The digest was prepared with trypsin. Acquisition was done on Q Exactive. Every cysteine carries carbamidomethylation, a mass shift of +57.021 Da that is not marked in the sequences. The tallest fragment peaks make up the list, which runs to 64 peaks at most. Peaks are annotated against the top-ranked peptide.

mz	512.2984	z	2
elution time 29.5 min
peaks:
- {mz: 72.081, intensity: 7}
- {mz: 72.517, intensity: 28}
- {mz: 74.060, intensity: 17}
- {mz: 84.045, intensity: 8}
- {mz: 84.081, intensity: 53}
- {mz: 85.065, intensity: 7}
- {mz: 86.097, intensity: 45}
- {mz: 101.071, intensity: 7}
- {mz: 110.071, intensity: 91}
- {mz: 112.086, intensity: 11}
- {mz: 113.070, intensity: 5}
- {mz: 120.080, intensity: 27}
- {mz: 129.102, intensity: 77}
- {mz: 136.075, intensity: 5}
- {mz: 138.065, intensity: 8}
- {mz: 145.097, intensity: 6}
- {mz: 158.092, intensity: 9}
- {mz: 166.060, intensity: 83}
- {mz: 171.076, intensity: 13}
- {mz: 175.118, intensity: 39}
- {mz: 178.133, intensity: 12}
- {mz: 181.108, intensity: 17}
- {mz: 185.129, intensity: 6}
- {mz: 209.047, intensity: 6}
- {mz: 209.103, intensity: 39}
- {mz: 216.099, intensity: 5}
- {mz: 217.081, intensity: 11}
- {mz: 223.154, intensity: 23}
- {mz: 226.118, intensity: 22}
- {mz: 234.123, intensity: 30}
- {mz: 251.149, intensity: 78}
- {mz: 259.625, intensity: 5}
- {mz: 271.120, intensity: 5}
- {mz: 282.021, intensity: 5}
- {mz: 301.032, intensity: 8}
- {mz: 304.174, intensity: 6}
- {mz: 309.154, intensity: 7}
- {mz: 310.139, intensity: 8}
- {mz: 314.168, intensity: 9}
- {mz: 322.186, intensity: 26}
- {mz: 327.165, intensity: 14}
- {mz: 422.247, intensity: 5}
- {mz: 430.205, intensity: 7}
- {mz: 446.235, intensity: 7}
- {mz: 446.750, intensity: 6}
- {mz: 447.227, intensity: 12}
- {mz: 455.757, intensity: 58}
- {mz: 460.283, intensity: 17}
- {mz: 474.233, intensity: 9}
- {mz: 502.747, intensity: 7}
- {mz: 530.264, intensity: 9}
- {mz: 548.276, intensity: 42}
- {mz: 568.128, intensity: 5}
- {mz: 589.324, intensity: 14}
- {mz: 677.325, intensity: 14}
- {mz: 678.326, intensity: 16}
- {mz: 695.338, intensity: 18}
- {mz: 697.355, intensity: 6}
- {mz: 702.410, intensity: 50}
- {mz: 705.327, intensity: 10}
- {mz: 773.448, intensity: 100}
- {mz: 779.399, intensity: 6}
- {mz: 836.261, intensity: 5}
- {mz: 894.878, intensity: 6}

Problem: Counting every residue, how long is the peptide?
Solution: The peptide is 9 residues long.

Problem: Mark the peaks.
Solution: 175.12 y(1), 460.28 y(4), 589.32 y(5), 702.41 y(6), 773.45 y(7), 455.76 y(8)²⁺, 251.15 b(2), 322.19 b(3), 158.09 y(1)-NH3, 446.75 y(8)-H2O²⁺, 304.17 b(3)-H2O, 223.15 a(2), 181.11 HA-CO internal, 185.13 AL internal, 209.10 HA internal, 314.17 ALE internal, 74.06 imm. T, 84.05 imm. E-H2O, 86.10 imm. L/I, 110.07 imm. H, 112.09 imm. R-NH3

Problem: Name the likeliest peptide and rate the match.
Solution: IHALELTAR
Confidence in the match: 0.99
Runners-up: none

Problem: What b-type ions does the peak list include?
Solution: b2 and b3.

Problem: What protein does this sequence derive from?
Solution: BolA-like protein (NITMOv2_4089, A0A0K2GHR8), residues 66 to 74.